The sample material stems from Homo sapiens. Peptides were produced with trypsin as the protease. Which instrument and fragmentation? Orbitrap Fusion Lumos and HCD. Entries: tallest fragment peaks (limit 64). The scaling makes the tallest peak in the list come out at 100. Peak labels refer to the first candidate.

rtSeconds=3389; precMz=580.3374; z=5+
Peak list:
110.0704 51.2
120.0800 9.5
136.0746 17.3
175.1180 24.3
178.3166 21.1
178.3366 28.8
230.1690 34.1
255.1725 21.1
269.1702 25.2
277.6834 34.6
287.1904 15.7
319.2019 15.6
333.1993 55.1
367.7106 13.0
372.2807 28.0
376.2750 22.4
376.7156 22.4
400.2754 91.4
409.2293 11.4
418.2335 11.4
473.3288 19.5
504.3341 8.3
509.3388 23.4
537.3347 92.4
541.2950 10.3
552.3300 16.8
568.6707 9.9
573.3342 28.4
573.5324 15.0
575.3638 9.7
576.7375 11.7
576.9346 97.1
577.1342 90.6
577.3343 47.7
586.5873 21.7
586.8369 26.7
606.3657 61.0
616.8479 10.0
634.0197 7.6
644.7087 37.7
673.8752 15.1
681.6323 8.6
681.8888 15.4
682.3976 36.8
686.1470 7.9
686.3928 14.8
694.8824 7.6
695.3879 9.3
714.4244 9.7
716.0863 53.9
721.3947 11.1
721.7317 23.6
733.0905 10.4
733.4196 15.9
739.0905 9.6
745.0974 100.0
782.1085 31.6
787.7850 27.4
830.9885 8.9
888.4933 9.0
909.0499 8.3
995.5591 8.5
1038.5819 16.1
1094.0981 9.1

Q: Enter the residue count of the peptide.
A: It contains 19 residues.

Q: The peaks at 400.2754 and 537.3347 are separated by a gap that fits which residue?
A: The gap equals 137.0593 and corresponds to histidine (H), which has a residue mass of 137.0589.

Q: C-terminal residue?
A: Residue: arginine (R).

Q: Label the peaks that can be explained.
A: 175.1180 (y1), 552.3300 (y7++), 616.8479 (y8++), 673.8752 (y9++), 568.6707 (y10+++), 909.0499 (y11++), 606.3657 (y11+++), 644.7087 (y12+++), 682.3976 (y13+++), 716.0863 (y14+++), 745.0974 (y15+++), 787.7850 (y16+++), 287.1904 (b1), 400.2754 (b2), 537.3347 (b3), 269.1702 (b3++), 333.1993 (b4++), 376.7156 (b5++), 541.2950 (b8++), 367.7106 (b5-H2O++), 418.2335 (b6-H2O++), 372.2807 (a2), 509.3388 (a3), 576.7375 (p-H2O^5), 576.9346 (p-NH3^5), 110.0704 (H immonium), 230.1690 (tag ion), 577.1342 (p-NH3^5 iso1), 577.3343 (p-NH3^5 iso2)

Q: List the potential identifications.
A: [TMT6plex]-GIHQSTIDLK[TMT6plex]NELK[TMT6plex]QC[Carbamidomethyl]IGR - secure

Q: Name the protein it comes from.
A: E3 ubiquitin/ISG15 ligase TRIM25 (TRIM25, Q14258), residues 336 to 354.

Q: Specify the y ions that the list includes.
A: y1, y7, y8, y9, y10, y11, y12, y13, y14, y15 and y16.

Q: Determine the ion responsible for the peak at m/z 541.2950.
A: The peak at m/z 541.2950 belongs to b8++, i.e. the first 8 residues (GIHQSTID), charge 2+.